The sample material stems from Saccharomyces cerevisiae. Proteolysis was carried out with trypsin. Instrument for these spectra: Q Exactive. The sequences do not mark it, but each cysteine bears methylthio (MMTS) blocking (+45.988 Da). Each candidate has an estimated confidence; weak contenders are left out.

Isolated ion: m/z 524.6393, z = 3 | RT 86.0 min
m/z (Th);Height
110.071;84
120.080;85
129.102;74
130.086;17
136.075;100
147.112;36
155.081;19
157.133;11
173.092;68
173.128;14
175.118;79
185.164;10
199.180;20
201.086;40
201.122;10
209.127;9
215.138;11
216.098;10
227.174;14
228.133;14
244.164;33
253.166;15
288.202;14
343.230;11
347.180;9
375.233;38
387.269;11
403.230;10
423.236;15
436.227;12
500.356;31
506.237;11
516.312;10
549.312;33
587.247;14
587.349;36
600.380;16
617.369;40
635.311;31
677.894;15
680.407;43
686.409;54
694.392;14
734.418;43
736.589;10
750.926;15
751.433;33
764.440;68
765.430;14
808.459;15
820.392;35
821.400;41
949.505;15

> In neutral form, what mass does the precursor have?
Subtract 1.00728 from the m/z and multiply the result by 3: 1570.896 Da.

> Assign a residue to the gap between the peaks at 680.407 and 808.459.
The distance between the peaks is 128.052, which fits the residue mass of glutamine (Q), 128.059.

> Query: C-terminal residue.
R, arginine.

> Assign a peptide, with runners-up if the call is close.
AELRPLQFK[GG]SIR (probable, 90%)

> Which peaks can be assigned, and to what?
120.080 F immonium, 173.092 a2, 175.118 y1, 201.086 b2, 288.202 y2, 375.233 y3, 549.312 b5-H2O, 617.369 y4, 677.894 y10-NH3++, 680.407 b6, 686.409 y10++, 750.926 y11++, 764.440 y5, 808.459 b7

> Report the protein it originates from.
Small ribosomal subunit protein eS7A (RPS7A, P26786), residues 36 to 47.

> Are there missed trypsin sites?
Count: 0.